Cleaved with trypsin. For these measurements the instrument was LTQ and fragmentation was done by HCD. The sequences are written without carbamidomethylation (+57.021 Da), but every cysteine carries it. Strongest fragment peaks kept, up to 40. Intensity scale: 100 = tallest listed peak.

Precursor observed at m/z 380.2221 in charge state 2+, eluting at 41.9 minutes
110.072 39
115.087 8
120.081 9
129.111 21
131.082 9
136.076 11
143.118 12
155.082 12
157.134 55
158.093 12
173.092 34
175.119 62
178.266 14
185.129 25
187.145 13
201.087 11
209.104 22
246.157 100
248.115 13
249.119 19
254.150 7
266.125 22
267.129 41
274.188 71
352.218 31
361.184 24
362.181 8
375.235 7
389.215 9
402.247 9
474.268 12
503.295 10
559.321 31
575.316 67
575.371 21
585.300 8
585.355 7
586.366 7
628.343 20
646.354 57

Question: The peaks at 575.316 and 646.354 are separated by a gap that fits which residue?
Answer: The peaks are 71.038 apart, matching alanine (A) with residue mass 71.037.

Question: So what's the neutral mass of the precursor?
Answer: First m/z − 1.00728, then × 2: 758.430 Da.

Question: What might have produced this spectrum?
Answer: IATIDAR (prob. 99%)

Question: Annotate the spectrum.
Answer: y1 at 175.119, y2 at 246.157, y3 at 361.184, y4 at 474.268, y5 at 575.316, y6 at 646.354, b2 at 185.129, y1-NH3 at 158.093, y6-H2O at 628.343, a2 at 157.134, internal AT-H2O at 155.082, internal AT at 173.092

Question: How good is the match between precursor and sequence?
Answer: Error +1.3 ppm vs. calculated m/z 380.2216.